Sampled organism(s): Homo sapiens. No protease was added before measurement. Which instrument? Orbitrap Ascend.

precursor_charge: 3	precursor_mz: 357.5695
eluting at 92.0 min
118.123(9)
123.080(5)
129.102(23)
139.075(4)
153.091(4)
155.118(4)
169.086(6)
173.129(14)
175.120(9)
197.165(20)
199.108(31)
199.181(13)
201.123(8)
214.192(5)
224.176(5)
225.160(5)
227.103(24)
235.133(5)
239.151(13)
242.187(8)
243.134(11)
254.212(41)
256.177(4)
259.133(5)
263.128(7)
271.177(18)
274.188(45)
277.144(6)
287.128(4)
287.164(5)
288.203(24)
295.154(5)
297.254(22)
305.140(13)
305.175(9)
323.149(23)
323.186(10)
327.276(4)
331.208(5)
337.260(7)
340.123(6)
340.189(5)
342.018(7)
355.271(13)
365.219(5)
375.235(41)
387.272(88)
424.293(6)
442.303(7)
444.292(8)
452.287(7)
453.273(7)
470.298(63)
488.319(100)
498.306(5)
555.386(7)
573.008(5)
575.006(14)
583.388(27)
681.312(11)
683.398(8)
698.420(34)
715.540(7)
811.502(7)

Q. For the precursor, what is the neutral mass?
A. Subtract 1.00728 from the m/z and multiply the result by 3: 1069.687 Da.

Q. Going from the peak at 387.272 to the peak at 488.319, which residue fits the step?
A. The spacing of 101.047 matches threonine (T), whose residue mass is 101.048.

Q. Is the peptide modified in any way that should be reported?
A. No, nothing to report.

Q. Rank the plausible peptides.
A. KILDLTRVL
Reliability: good
Alternatives: KILDLTVRL [speculative]
The order of two neighbouring residues is in doubt.

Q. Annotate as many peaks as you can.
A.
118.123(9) ?
123.080(5) ?
129.102(23) ?
139.075(4) ?
153.091(4) ?
155.118(4) ?
169.086(6) ?
173.129(14) ?
175.120(9) ?
197.165(20) ?
199.108(31) ?
199.181(13) ?
201.123(8) ?
214.192(5) a2
224.176(5) b2-H2O
225.160(5) b2-NH3
227.103(24) ?
235.133(5) ?
239.151(13) ?
242.187(8) b2
243.134(11) ?
254.212(41) ?
256.177(4) ?
259.133(5) ?
263.128(7) ?
271.177(18) ?
274.188(45) ?
277.144(6) ?
287.128(4) ?
287.164(5) ?
288.203(24) ?
295.154(5) ?
297.254(22) ?
305.140(13) ?
305.175(9) ?
323.149(23) ?
323.186(10) ?
327.276(4) a3
331.208(5) ?
337.260(7) b3-H2O
340.123(6) ?
340.189(5) ?
342.018(7) ?
355.271(13) b3
365.219(5) ?
375.235(41) ?
387.272(88) y3
424.293(6) ?
442.303(7) a4
444.292(8) ?
452.287(7) b4-H2O
453.273(7) b4-NH3
470.298(63) b4
488.319(100) y4
498.306(5) ?
555.386(7) a5
573.008(5) ?
575.006(14) ?
583.388(27) b5
681.312(11) ?
683.398(8) ?
698.420(34) y6-H2O
715.540(7) ?
811.502(7) y7-H2O

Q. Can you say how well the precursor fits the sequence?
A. The m/z should be 357.5693 in theory, so the error is +0.7 ppm.

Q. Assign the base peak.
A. mz=488.319; ion=y4; description=the last 4 residues (TRVL), charge 1+